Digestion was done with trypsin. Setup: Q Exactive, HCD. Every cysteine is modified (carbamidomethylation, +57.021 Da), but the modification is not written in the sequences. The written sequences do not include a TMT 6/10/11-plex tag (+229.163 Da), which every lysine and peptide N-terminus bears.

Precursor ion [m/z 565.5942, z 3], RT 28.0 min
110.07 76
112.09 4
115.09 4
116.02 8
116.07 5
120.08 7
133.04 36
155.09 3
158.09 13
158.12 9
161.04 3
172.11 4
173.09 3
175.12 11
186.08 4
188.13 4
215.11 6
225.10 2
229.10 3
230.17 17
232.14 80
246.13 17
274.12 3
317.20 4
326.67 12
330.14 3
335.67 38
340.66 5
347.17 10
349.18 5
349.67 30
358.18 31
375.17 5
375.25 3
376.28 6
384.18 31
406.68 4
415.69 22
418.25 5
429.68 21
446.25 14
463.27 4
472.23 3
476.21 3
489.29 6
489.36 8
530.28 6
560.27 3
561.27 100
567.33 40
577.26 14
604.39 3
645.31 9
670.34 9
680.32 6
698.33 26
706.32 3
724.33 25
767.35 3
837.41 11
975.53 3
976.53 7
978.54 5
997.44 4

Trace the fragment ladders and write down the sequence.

The precursor ion at m/z 565.5942 carries charge 3+, so its neutral mass is 1693.761 Da.

y ladder from the C-terminus, baseline water + proton = 19.018:
y1 175.12: +156.10 = R
y2 232.14: +57.02 = G
y3 347.17: +115.03 = D
y4 476.21: +129.04 = E
y5 577.26: +101.05 = T
y6 724.33: +147.07 = F
y7 837.41: +113.08 = L/I
y8 997.44: +160.03 = C(+57.02)
What is left from the last y ion to MH+: 697.33 = a stretch of undetermined residues

The b ions, taken from the N-terminus, build up from a proton (1.007):
b1 317.20: +316.19 = S with the terminal +229.16
b2 446.25: +129.05 = E
b3 561.27: +115.02 = D
b4 698.33: +137.06 = H

The match is the peptide SEDHCIFTEDGR. Its calculated mass is 1693.757 Da. The mass differences alone cannot distinguish L from I.

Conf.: confident, 99%
Assignments: 110.07 = imm(H); 112.09 = imm(R-NH3); 120.08 = imm(F); 133.04 = imm(C(cam)); 158.09 = y1-NH3; 175.12 = y1; 215.11 = y2-NH3; 230.17 = whole tag; 232.14 = y2; 246.13 = int CI-CO; 274.12 = int CI; 317.20 = b1; 330.14 = y3-NH3; 340.66 = b4-H2O++; 347.17 = y3; 349.67 = b4++; 418.25 = a2; 429.68 = b5++; 446.25 = b2; 476.21 = y4; 561.27 = b3; 577.26 = y5; 670.34 = a4; 680.32 = b4-H2O; 698.33 = b4; 706.32 = y6-H2O; 724.33 = y6; 837.41 = y7; 997.44 = y8